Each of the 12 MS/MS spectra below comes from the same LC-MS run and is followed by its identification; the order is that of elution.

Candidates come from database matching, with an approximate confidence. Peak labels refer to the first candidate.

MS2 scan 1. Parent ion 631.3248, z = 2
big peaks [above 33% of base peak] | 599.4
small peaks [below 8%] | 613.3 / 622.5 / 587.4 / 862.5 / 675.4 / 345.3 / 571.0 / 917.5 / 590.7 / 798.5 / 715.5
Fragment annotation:
345.3,b1
587.4,b3
622.5,precursor-H2O^2
715.5,b4
862.5,b5
Candidates, best first:
  [+229.1629]-DLEQM[+15.9949]PQR	0.90

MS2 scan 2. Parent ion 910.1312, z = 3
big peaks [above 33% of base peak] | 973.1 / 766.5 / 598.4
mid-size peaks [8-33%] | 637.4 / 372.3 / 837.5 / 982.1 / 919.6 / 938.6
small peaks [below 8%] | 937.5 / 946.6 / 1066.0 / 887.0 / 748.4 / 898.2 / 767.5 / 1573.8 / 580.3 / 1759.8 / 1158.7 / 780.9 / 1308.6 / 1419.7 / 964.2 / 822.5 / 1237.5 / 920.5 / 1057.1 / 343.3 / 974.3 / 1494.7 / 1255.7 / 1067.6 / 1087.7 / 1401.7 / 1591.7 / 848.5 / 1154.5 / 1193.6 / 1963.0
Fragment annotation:
343.3,y3
372.3,b2
598.4,y6
637.4,b5
766.5,y8
767.5,y8+i
780.9,b15^2
822.5,b16-H2O^2
837.5,y9
887.0,b17-H2O^2
919.6,b8
937.5,b18-H2O^2
938.6,y10
946.6,b18^2
973.1,b19-H2O^2
982.1,b19^2
1057.1,b21-H2O^2
1066.0,b21^2
1067.6,y11
1087.7,b10
1158.7,b11
1193.6,b24^2
1963.0,b19
Candidates, best first:
  [+229.1629]-AAPPAPNAPAAGEDTTETAPAPGTPAR	0.90

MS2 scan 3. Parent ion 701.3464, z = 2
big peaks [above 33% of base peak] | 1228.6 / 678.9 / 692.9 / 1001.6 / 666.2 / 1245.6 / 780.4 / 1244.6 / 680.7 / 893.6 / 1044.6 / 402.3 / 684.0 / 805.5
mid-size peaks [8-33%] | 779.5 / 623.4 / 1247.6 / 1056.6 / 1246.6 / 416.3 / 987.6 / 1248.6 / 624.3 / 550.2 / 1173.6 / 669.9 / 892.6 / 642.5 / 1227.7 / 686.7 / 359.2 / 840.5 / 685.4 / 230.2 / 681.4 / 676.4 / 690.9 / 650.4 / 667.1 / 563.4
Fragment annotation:
359.2,b1
416.3,b2
623.4,y5
650.4,b4
779.5,b5
892.6,b6
1227.7,b9
Candidates, best first:
  [+229.1629]-EGSFELYGDR	0.90

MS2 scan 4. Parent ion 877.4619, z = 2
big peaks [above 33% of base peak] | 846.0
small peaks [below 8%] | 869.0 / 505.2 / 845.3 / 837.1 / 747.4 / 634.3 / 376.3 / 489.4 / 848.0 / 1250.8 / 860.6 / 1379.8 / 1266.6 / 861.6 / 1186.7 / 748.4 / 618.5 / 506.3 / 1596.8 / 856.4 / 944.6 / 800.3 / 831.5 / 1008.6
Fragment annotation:
376.3,y1
489.4,y2
505.2,b2
506.3,b2+i
618.5,y3
634.3,b3
860.6,b5
Candidates, best first:
  [+229.1629]-C[+57.0215]DEILM[+15.9949]EEIK[+229.1629]	0.90

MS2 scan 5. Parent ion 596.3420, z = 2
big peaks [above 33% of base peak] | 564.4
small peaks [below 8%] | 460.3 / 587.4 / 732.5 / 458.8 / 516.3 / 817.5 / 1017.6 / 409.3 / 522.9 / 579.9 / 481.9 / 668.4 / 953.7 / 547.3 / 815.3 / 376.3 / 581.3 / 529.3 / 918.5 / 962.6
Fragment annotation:
460.3,y3
587.4,precursor-H2O^2
732.5,b4
1017.6,b6
Candidates, best first:
  [+229.1629]-LM[+15.9949]LEWVR	0.90

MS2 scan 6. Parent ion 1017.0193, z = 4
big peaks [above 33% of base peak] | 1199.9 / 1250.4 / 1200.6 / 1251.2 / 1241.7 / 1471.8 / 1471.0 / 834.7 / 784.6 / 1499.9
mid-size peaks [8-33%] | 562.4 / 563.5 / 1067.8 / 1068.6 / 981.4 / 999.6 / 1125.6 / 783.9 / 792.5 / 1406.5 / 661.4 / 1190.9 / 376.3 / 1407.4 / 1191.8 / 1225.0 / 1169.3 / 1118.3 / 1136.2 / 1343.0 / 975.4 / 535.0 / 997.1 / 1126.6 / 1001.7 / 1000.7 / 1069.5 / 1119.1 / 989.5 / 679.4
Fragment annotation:
376.3,y1
535.0,y7^2
562.4,y3
661.4,y4
783.9,y12^2
834.7,y13^2
1067.8,b19^2
1068.6,y7
1069.5,y7+i
1118.3,b20^2
1125.6,y8
1126.6,y8+i
1199.9,b21^2
1250.4,b22^2
1406.5,b25^2
1471.0,b26^2
Candidates, best first:
  [+229.1629]-TGLVEPVNVVDNGDGTHTVTYTPSQEGPYM[+15.9949]VSVK[+229.1629]	0.90

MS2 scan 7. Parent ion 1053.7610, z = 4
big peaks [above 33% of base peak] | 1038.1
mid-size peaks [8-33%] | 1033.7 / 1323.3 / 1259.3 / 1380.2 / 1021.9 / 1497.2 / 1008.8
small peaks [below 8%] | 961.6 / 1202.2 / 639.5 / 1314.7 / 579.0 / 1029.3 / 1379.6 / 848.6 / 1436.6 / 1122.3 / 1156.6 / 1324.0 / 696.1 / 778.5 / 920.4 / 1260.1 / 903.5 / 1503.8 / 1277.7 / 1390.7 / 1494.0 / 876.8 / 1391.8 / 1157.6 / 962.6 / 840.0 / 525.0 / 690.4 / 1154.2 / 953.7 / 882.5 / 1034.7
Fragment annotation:
690.4,b4
848.6,b6
961.6,b7
962.6,b7+i
1154.2,y21^2
1277.7,b10
1390.7,b11
1391.8,b11+i
1497.2,b25^2
1503.8,b12
Candidates, best first:
  [+229.1629]-ELFASALSNDLLQNC[+57.0215]QVSEEDGRGEPAM[+15.9949]ESSQIVSR	0.90

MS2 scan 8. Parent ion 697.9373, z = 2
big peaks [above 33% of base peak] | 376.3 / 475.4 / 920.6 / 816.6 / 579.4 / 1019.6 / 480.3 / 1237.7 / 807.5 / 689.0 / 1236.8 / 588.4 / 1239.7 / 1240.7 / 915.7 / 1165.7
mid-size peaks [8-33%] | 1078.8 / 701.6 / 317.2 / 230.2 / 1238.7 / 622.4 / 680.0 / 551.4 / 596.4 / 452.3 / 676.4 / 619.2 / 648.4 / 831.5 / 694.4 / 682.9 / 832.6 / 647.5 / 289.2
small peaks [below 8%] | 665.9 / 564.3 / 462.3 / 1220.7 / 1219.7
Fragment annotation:
289.2,a1
317.2,b1
376.3,y1
452.3,a2
462.3,b2-H2O
475.4,y2
480.3,b2
551.4,a3
579.4,b3
588.4,y3
676.4,b4-H2O
689.0,precursor-H2O^2
694.4,b4
701.6,y4
807.5,b5
816.6,y5
915.7,y6
920.6,b6
1019.6,b7
1078.8,y7
Candidates, best first:
  [+229.1629]-SYVDLLVK[+229.1629]	0.99

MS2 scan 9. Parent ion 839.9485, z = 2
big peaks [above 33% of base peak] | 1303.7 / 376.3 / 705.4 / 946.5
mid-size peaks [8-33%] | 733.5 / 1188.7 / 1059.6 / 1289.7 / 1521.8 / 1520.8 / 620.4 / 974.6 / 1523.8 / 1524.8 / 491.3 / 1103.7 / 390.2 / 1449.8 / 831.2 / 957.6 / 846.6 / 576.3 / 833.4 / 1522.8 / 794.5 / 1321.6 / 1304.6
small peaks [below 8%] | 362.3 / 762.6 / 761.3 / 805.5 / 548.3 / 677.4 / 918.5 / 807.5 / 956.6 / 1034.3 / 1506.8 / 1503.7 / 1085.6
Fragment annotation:
362.3,a1
376.3,y1
390.2,b1
491.3,y2
548.3,a2
576.3,b2
620.4,y3
677.4,a3
705.4,b3
733.5,y4
805.5,a4
831.2,precursor-H2O^2
833.4,b4
846.6,y5
918.5,a5
946.5,b5
956.6,y6-H2O
957.6,y6-NH3
974.6,y6
1059.6,b6
1085.6,y7-H2O
1103.7,y7
1188.7,b7
1289.7,y8
1303.7,b8
1304.6,b8+i
Candidates, best first:
  [+229.1629]-C[+57.0215]WEQLLEDK[+229.1629]	0.99

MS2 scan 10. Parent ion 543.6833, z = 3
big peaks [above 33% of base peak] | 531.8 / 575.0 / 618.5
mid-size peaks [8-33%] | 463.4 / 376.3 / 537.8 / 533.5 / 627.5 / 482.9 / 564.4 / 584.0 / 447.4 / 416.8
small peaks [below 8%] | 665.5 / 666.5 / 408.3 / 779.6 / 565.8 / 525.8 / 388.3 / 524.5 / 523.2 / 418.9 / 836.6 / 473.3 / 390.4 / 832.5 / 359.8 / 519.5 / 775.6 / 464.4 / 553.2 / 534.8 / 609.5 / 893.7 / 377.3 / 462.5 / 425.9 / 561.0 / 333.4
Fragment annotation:
376.3,y1
377.3,y1+i
388.3,y6-H2O^2
416.8,y7-H2O^2
418.9,b6^2
447.4,b7^2
463.4,y2
464.4,y2+i
524.5,b9-H2O^2
533.5,b9^2
537.8,precursor-H2O^3
564.4,y3
575.0,b10-H2O^2
584.0,b10^2
618.5,b11-H2O^2
627.5,b11^2
665.5,y4
775.6,y6-H2O
779.6,b5
832.5,y7-H2O
836.6,b6
893.7,b7
Candidates, best first:
  [+229.1629]-IPLLIGGATTSK[+229.1629]	0.99

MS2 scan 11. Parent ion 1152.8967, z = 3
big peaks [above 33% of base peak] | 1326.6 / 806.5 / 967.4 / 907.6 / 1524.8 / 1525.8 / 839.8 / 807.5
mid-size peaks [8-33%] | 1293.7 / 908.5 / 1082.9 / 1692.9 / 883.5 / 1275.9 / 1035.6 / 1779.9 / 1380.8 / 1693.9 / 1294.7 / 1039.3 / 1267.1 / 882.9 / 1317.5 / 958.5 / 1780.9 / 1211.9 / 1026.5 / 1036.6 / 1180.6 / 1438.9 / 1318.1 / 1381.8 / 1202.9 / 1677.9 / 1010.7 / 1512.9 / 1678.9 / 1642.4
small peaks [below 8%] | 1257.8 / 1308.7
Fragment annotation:
806.5,y6
807.5,y6+i
839.8,y14^2
882.9,y15^2
907.6,y7
908.5,y7+i
967.4,y17^2
1010.7,y18^2
1035.6,y8
1036.6,y8+i
1039.3,y19^2
1082.9,y20^2
1180.6,b10
1211.9,b23^2
1275.9,b24^2
1293.7,b11
1294.7,b11+i
1326.6,y24^2 or b25^2
1380.8,b12
1381.8,b12+i
1438.9,b27^2
1524.8,b14
1525.8,b14+i
1677.9,y14
1678.9,y14+i
1692.9,b16
1693.9,b16+i
1779.9,b17
1780.9,b17+i
Candidates, best first:
  [+229.1629]-VASSSSGNNFLSGSPASPM[+15.9949]GDILQTPQFQMR	0.90

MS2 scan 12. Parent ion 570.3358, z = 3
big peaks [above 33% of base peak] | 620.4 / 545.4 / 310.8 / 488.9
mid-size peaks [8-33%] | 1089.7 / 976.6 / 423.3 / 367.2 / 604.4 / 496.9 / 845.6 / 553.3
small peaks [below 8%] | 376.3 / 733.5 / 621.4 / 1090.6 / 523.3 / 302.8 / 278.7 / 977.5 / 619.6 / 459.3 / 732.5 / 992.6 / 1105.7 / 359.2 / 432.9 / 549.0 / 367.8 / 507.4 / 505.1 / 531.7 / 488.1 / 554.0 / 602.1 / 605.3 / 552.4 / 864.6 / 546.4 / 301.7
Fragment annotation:
310.8,y3^2
359.2,y1-NH3
367.2,y4^2 or b4^2
376.3,y1
423.3,b5^2
488.9,b6^2
523.3,y2
545.4,b7^2
620.4,y3
621.4,y3+i
732.5,b4
733.5,y4
845.6,b5
864.6,y5
976.6,b6
1089.7,b7
1090.6,b7+i
Candidates, best first:
  [+229.1629]-QFINLMLPM[+15.9949]K[+229.1629]	0.99

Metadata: The sample was obtained from Homo sapiens. Conditions of this sample: run type: fraction series; strain: Jurkat; material: cells; health: T-cell acute lymphoblastic leukemia cell line; time: 4 hours; tmt channels: vehicle (DMSO) x3, ALV1 1 µM, ALV2 1 µM; fraction: 8. Enzyme: trypsin. Instrument: Orbitrap Fusion Lumos (fragmentation by CID). Fragment tolerance: 0.5 m/z.